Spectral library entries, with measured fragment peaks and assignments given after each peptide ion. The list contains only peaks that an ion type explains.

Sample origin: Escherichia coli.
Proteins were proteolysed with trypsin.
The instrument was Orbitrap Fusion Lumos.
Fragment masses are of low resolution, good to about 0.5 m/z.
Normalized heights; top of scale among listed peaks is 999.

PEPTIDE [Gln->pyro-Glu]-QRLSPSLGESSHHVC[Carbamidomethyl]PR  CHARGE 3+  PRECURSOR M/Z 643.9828
[
157.13   156 [y1-H2O]
175.11   286 [y1]
255.18   295 [y2-NH3]
268.09   223 [b2]
272.18   268 [y2]
334.70   320 [y5++]
432.24   445 [y3]
531.28   644 [y4]
652.36   303 [b6]
668.30   999 [y5]
822.45   182 [b8]
951.41   180 [b9]
1125.54   187 [b11]
1165.49   156 [y10]
1262.63   227 [b12]
]
Confidence: confident, 99%